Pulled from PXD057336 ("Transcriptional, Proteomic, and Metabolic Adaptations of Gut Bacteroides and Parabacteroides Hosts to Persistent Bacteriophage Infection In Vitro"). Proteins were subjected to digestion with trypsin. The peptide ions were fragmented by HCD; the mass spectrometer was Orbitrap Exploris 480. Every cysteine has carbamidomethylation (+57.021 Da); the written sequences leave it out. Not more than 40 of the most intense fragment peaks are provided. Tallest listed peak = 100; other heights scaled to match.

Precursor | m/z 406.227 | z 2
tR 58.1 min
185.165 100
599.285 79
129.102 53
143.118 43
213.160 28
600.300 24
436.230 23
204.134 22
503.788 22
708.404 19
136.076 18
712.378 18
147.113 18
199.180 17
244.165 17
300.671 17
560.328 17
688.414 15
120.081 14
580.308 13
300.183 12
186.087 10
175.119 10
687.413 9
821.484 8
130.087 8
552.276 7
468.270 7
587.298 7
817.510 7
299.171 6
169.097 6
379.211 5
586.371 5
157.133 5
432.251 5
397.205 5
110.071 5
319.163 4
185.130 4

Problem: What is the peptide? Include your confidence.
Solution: {"VLYGFGR": 0.99}

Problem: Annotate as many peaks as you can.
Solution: 185.165 [a2] | 213.160 [b2] | 436.230 [y4] | 136.076 [immonium Y] | 712.378 [y6] | 120.081 [immonium F] | 580.308 [b5] | 175.119 [y1] | 379.211 [y3]

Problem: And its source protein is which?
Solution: Ferrienterobactin receptor (fepA_2, A0A6N2RKP8, Bacteroides intestinalis), residues 890 to 896; it is shared, with other genes numbering 3.

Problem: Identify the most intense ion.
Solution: Assignment for m/z 185.165: a2, i.e. the first 2 residues (VL), charge 1+, minus CO.

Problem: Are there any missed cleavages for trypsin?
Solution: It has none.